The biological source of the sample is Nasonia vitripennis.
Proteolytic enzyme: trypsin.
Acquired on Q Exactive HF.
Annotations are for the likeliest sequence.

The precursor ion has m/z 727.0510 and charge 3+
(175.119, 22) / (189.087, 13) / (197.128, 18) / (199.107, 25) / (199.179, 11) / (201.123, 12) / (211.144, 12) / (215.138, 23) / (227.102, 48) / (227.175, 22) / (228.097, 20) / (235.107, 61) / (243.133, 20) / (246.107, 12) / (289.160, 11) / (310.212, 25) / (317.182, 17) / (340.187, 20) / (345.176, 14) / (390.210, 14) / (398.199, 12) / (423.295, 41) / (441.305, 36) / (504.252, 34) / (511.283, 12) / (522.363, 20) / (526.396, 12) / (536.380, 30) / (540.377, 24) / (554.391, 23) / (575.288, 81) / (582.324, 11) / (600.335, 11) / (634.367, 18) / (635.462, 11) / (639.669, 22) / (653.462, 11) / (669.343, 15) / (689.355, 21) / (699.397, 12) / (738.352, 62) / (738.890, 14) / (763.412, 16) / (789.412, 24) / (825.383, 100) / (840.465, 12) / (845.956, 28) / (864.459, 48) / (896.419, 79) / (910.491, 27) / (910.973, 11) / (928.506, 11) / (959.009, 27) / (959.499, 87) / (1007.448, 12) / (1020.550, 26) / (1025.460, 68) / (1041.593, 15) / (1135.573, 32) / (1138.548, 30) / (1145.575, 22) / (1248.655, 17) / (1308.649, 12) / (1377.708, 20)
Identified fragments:
| m/z | ion |
|---|---|
| 175.119 | y_1 |
| 289.160 | y_3 |
| 390.210 | y_4 |
| 504.252 | y_5 |
| 575.288 | y_6 |
| 738.352 | y_7 |
| 825.383 | y_8 |
| 896.419 | y_9 |
| 1025.460 | y_10 |
| 1138.548 | y_11 |
| 1308.649 | y_13 |
| 189.087 | b_2 |
| 246.107 | b_3 |
| 345.176 | b_4 |
| 600.335 | b_7 |
| 699.397 | b_8 |
| 928.506 | b_11 |
| 1041.593 | b_12 |
| 1007.448 | y_10-H2O |
| 959.009 | y_20-NH3^2 |
| 228.097 | b_3-H2O |
| 398.199 | b_5-H2O |
| 511.283 | b_6-H2O |
| 582.324 | b_7-H2O |
| 910.491 | b_11-H2O |
| 317.182 | a_4 |
| 199.179 | int. LL-CO |
| 215.138 | int. LE-CO |
| 227.175 | int. LL |
| 235.107 | int. YA |
| 243.133 | int. LE |
Putative peptide: STGVALAVATGLLEASYANTGGR
Certainty: 99%
Mods: none | Chemical formula: C93H155N27O33 | Monoisotopic mass: 2178.1281 Da | Error: +1.4 ppm | Explained intensity: 52% | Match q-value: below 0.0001 | Protein match: Protein transport protein SEC23 (100114786, A0A7M7GDQ9) | Residues: 265-287 | Taxon: Nasonia vitripennis | Order not shown by the fragments: S1-T2, A5-A7, A9-T10